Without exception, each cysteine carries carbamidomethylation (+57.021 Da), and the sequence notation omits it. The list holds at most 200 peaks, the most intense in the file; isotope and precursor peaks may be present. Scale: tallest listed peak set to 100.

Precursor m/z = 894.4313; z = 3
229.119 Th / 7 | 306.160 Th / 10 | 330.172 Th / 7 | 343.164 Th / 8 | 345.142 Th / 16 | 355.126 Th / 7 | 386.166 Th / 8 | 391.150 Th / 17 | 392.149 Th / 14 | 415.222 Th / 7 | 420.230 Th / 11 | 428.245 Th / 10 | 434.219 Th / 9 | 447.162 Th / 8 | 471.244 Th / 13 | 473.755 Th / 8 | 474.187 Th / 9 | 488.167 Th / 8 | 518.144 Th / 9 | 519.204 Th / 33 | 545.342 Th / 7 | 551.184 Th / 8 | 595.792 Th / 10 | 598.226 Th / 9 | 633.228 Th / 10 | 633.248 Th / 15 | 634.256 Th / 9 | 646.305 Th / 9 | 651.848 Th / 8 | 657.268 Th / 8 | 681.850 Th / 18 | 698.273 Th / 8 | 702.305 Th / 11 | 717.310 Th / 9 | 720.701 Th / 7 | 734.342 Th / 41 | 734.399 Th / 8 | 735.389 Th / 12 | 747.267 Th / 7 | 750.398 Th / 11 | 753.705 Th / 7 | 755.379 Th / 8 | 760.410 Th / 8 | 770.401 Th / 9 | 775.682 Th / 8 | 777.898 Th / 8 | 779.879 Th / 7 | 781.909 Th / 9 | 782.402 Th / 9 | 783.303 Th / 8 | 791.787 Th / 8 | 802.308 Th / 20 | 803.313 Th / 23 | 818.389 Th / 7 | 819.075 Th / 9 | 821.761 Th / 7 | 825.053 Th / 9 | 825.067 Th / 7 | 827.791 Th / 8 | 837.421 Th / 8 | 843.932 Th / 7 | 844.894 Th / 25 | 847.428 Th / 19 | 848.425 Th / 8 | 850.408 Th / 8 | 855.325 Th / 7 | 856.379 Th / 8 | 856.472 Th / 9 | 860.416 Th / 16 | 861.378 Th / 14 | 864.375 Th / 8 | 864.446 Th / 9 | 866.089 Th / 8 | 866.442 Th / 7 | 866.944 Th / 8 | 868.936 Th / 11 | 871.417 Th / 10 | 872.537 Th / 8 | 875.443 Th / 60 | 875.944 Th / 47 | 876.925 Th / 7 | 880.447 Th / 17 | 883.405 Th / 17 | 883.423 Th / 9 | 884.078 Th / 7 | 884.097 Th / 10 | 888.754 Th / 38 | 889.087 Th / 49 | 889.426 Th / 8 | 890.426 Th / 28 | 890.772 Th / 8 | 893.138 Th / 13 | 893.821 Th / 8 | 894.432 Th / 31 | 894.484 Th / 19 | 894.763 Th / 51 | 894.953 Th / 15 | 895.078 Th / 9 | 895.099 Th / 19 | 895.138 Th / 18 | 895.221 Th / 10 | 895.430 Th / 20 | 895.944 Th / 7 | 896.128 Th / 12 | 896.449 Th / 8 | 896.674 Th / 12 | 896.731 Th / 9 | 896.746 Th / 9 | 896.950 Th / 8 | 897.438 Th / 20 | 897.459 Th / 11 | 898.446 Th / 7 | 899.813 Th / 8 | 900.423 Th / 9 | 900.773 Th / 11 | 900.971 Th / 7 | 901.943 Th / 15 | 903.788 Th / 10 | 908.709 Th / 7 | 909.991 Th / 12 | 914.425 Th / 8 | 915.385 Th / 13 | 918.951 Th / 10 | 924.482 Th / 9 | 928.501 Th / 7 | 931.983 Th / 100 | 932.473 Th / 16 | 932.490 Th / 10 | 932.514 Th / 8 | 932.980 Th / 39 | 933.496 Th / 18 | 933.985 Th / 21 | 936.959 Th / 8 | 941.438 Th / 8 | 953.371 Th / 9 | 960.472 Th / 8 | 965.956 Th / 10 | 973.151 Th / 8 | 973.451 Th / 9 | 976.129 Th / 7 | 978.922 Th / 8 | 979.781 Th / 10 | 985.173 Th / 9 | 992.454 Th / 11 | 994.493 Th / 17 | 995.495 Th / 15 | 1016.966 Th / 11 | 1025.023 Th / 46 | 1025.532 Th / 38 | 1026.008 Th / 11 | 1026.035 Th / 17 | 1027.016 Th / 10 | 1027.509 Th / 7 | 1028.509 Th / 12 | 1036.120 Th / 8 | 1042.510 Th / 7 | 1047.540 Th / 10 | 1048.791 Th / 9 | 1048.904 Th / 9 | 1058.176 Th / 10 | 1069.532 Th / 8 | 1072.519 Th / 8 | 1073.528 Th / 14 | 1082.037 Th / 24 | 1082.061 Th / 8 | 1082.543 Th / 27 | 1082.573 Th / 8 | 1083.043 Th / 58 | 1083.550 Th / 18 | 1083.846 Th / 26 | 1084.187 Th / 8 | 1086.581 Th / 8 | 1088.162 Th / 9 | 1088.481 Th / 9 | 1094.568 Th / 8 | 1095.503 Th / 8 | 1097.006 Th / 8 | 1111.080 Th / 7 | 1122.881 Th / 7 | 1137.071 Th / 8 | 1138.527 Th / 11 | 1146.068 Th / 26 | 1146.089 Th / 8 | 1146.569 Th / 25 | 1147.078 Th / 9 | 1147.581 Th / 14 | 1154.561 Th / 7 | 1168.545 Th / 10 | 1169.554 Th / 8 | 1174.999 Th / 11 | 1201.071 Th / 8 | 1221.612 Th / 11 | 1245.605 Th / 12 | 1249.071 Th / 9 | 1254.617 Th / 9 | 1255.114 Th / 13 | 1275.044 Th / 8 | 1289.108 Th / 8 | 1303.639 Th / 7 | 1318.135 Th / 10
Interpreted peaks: 306.160 is y2 +MR, 434.219 is y3 +Q, 734.342 is y5 +YH, 847.428 is y6 +L, 994.493 is y7 +F, 1221.612 is y9 +NL, 875.443 is y14^2, 931.983 is y15^2 +L, 1025.023 is y16^2 +W, 1082.037 is y17^2 +N, 1146.068 is y18^2 +Q, 391.150 is b4, 519.204 is b5 +Q, 633.248 is b6 +N, 717.310 is y5-NH3, 866.442 is y14-H2O^2, 1073.528 is y17-NH3^2, 1137.071 is y18-H2O^2, 1245.605 is y20-NH3^2, 1289.108 is y21-NH3^2, 802.308 is b7-NH3, 915.385 is b8-NH3, 888.754 is precursor-NH3^3, 894.432 is precursor^3, 345.142 is internal SEQ, 415.222 is internal AETL, 634.256 is b6 isotope, 848.425 is y6 isotope, 866.944 is y14-H2O^2 isotope, 875.944 is y14^2 isotope, 889.087 is precursor-NH3^3 isotope, 889.426 is precursor-NH3^3 2nd isotope, 894.763 is precursor^3 isotope, 895.099 is precursor^3 2nd isotope, 895.430 is precursor^3 3rd isotope, 932.490 is y15^2 isotope, 995.495 is y7 isotope, 1025.532 is y16^2 isotope, 1026.035 is y16^2 2nd isotope, 1082.543 is y17^2 isotope, 1083.043 is y17^2 2nd isotope, 1083.550 is y17^2 3rd isotope, 1146.569 is y18^2 isotope, 1147.078 is y18^2 2nd isotope, 1147.581 is y18^2 3rd isotope
Sequences that fit:
* SSSEQNWLNAETLNLFLYHQMR | very high
PTMs: none; Molecular formula: C118H177N33O37S; Cleavages seen: 11 of 21; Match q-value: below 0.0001

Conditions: Organism of origin: Adineta vaga. Sample details: material: whole animal soluble protein extract. Protein cleavage by trypsin. MS instrument: timsTOF Pro.